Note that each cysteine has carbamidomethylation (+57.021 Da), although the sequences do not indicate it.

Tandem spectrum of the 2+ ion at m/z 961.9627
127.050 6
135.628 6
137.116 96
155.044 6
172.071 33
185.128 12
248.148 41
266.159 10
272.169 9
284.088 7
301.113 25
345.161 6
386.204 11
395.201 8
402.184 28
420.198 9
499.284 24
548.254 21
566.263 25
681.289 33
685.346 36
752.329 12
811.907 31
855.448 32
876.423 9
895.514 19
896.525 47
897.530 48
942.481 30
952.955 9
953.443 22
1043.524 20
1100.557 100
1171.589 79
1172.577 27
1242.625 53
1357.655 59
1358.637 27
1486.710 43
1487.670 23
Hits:
1. GNEK[Label:13C(6)15N(2)]EDAAGTSGLGELNSR[Label:13C(6)15N(4)] [secure, 99%]
Modifications: a heavy SILAC label on K4 and a heavy SILAC label on R19; Molecular formula: C63[13C]12H125N19[15N]6O33; Calculated mass: 1921.9096 Da; Matched intensity: 70%; Cleavages seen: 14 of 18; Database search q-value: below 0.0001; Organism: Homo sapiens; Residues whose order the peaks leave open: G1-N2, G12-L13, G14-E15, N17-S18
Marked peaks: b2-17 = 155.044, b2 = 172.071, y1 = 185.128, internal EK[Label:13C(6)15N(2)]-18 = 248.148, internal EK[Label:13C(6)15N(2)] = 266.159, b3-17 = 284.088, b3 = 301.113, y3 = 386.204, internal EK[Label:13C(6)15N(2)]E = 395.201, b4-17 = 420.198, y4 = 499.284, b5-18 = 548.254, b5 = 566.263, b6 = 681.289, y6 = 685.346, b7 = 752.329, y16^2 = 811.907, y8 = 855.448, y17^2 = 876.423, y9 = 942.481, precursor-18^2 = 952.955, precursor-17^2 = 953.443, y10 = 1043.524, y11 = 1100.557, y12 = 1171.589, y13 = 1242.625, y14 = 1357.655, y15 = 1486.710

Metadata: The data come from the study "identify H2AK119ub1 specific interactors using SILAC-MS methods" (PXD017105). In terms of species, the sample is from Homo sapiens. Experimental condition: strain: HEK293T; material: nuclear extract pull-down; extract: mononucleosome pull-down, in-gel digest; bait: H2AK119ub1 mononucleosome and unmodified H2A mononucleosome mixed. The proteins underwent trypsin digestion. Which instrument and fragmentation? Q Exactive and HCD.